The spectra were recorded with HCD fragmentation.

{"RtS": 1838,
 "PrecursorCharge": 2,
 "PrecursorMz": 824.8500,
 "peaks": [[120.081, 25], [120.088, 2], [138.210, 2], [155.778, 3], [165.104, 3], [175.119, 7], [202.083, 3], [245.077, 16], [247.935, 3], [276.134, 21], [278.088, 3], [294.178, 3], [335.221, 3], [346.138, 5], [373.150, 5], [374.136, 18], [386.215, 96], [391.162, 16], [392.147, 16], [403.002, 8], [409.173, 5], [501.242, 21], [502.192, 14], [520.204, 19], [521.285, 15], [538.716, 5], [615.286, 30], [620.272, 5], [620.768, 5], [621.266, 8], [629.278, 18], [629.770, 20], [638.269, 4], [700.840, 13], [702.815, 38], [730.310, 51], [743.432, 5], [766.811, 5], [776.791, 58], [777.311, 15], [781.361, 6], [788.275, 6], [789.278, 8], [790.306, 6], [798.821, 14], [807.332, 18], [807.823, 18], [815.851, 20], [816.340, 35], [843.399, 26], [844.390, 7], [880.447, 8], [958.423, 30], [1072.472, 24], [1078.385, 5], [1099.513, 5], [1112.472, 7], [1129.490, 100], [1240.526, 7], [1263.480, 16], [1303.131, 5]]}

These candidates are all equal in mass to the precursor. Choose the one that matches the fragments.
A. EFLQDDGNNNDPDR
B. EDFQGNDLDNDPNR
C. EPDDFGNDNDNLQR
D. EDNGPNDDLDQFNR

Answer: B (EDFQGNDLDNDPNR). Count of matched b and y ions: 2 for A, 15 for B, 1 for C and 3 for D.

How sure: almost certain
Matched peaks: 120.08 Imm-F; 175.12 y1; 245.08 b2; 276.13 internal-FQ; 374.14 b3-H2O; 386.22 y3; 391.16 internal-DFQ; 392.15 b3; 501.24 y4; 502.19 b4-H2O; 520.20 b4; 615.29 y5; 620.27 y11-H2O++; 620.77 y11-NH3++; 621.27 y11-NH3++ M+1; 629.28 y11++; 702.82 y12++; 730.31 y6; 789.28 b7-NH3; 816.34 precursor-NH3++; 843.40 y7; 958.42 y8; 1072.47 y9; 1112.47 y10-NH3; 1129.49 y10; 1240.53 y11-NH3; 1263.48 b11